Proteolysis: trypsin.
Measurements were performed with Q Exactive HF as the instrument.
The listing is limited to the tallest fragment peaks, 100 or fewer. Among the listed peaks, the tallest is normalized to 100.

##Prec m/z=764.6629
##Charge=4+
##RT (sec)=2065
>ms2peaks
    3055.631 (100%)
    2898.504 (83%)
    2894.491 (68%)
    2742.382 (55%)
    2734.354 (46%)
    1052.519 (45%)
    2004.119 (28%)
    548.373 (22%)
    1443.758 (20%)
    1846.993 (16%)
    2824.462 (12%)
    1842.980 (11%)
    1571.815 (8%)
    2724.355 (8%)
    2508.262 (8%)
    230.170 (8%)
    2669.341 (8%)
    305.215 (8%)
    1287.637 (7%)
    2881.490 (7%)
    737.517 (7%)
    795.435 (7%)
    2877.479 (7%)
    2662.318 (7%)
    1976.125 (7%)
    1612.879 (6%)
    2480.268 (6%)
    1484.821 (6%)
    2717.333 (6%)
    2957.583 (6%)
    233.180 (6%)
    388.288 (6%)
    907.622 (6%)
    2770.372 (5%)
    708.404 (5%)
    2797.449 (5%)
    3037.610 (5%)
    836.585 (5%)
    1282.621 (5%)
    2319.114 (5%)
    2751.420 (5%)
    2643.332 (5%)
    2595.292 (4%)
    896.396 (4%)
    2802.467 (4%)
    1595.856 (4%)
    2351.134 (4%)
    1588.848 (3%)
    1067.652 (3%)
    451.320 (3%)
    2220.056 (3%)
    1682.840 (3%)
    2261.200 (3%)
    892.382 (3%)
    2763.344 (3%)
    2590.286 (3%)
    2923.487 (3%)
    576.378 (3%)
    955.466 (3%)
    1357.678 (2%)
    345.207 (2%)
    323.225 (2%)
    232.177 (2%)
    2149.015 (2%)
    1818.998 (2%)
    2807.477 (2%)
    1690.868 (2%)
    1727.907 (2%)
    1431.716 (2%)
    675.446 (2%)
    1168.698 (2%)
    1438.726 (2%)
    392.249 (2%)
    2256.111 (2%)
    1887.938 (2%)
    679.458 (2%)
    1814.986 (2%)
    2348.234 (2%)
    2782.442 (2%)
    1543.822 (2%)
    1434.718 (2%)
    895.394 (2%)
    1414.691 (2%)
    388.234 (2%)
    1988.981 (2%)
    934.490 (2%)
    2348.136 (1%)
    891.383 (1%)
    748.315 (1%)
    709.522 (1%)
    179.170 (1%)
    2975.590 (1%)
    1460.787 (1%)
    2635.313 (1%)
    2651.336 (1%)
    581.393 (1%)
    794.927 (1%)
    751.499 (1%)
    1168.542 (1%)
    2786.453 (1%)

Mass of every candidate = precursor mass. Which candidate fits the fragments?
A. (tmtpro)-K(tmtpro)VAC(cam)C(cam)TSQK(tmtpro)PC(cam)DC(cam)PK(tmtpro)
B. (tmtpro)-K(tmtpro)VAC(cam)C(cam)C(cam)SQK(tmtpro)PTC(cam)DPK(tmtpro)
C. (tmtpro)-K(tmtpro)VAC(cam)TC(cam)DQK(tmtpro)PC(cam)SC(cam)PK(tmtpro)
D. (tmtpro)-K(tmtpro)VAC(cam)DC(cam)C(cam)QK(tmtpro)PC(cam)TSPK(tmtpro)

C
The matched b and y ions number 16 for A, 11 for B, 25 for C and 11 for D.

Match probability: 0.99
Fragment ions:
305.215	whole tag
451.320	y1
548.373	y2
708.404	y3
709.522	a1
737.517	b1
795.435	y4
836.585	b2
907.622	b3
955.466	y5
1052.519	y6
1067.652	b4
1168.698	b5
1443.758	b7
1484.821	y7
1543.822	a8
1571.815	b8
1595.856	y8-NH3
1612.879	y8
1727.907	y9
1887.938	y10
1976.125	a9
1988.981	y11
2004.119	b9
2149.015	y12
2220.056	y13
2261.200	b11
2319.114	y14
2348.234	b12
2480.268	a13
2508.262	b13
3055.631	prec